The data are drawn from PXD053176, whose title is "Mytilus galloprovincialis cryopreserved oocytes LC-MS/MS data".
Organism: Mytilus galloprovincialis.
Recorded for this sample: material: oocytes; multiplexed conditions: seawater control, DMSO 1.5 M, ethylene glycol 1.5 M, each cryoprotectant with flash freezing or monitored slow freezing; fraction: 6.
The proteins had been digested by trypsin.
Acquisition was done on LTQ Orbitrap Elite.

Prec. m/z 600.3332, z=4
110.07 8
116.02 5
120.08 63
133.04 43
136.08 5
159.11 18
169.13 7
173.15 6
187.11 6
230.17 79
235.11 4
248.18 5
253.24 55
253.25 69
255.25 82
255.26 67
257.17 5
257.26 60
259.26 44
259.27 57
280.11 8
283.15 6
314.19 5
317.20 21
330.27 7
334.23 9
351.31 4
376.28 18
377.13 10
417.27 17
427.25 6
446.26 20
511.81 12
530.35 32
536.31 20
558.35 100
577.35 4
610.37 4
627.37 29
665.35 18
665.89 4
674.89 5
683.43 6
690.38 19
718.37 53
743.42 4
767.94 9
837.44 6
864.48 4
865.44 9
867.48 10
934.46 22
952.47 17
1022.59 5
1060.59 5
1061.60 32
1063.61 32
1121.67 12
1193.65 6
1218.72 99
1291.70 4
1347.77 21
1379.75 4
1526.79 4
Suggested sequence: [TMT6plex]-SQIC[Carbamidomethyl]FSVEPVK[TMT6plex]EC[Carbamidomethyl]K[TMT6plex]
Estimated confidence: 99%
Elemental formula: C97[13C]12H179N22[15N]3O30S2
Mass error: +1.3 ppm
Explained intensity: 50%
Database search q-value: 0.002
Protein's organism: Mytilus galloprovincialis
Residues the ladder does not order: Q2-I3
Identified fragments:
376.28 → y1
536.31 → y2
665.35 → y3
1022.59 → y4
511.81 → y4^2+
1121.67 → y5
1218.72 → y6
1347.77 → y7
317.20 → b1
558.35 → b3
718.37 → b4
865.44 → b5
952.47 → b6
867.48 → b11^2+
427.25 → b2-H2O
934.46 → b6-H2O
417.27 → a2
530.35 → a3
690.38 → a4
837.44 → a5
683.43 → internal EPVK[TMT6plex]
120.08 → imm F
133.04 → imm C(cam)
230.17 → intact tag